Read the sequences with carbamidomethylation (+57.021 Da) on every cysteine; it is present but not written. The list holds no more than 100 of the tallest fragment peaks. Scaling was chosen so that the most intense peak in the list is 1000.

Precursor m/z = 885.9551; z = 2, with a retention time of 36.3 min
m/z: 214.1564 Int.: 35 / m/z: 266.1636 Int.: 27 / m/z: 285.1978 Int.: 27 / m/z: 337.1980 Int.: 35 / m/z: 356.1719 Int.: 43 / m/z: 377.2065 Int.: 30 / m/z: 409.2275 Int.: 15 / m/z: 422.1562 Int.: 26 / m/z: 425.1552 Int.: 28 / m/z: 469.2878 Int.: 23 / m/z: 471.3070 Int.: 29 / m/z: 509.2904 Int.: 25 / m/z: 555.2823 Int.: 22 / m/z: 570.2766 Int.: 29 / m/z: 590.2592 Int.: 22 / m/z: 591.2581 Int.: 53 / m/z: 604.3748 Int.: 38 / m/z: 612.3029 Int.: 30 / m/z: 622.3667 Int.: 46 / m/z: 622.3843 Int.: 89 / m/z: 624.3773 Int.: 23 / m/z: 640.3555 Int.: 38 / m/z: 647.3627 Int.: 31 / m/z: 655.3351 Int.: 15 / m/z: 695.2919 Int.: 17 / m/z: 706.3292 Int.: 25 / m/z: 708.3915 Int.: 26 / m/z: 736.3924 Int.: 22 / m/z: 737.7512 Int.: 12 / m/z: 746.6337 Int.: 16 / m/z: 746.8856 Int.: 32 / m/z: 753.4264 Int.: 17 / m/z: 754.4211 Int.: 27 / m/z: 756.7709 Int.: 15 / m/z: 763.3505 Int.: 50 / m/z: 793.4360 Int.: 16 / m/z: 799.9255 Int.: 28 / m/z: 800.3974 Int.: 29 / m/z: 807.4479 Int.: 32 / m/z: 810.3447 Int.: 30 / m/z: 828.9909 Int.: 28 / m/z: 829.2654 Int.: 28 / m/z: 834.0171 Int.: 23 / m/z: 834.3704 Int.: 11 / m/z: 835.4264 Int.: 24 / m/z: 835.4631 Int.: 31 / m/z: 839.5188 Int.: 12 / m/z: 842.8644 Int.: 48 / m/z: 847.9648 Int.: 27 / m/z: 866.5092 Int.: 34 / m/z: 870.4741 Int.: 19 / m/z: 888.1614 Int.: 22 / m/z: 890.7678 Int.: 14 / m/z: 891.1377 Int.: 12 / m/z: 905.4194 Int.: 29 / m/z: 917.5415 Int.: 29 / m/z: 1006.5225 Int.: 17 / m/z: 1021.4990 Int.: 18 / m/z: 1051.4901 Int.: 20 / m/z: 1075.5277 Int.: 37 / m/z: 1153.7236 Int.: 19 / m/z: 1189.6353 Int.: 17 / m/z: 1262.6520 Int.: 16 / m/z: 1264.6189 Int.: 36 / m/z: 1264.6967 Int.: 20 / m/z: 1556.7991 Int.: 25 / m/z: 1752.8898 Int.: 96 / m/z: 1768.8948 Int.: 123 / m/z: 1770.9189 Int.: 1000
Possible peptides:
* ATAHKLMIAMLNGDER (confidence 90%)
PTMs: none | Formula: C74H127N23O23S2 | Intensity explained: 42% | Backbone bonds with an ion: 7 of 15 | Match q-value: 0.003 | Measured neutral mass: 1769.896 Da
Fragment ions:
509.2904 → b5+
590.2592 → y5+
622.3667 → b6+
736.3924 → b7-NH3+
753.4264 → b7+
799.9255 → y14++
834.3704 → y7+
866.5092 → b8+
905.4194 → y8+
1262.6520 → y11+
1770.9189 → parent+

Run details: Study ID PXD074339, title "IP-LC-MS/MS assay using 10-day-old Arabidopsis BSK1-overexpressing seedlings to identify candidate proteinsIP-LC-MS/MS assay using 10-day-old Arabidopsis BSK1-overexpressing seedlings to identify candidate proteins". The sample analysed here came from Arabidopsis thaliana. Sample conditions: material: seedlings; time: 10 days; extract: anti-GFP immunoprecipitation. Proteolytic enzyme: trypsin. Spectra were acquired by CID fragmentation; the instrument was timsTOF Pro.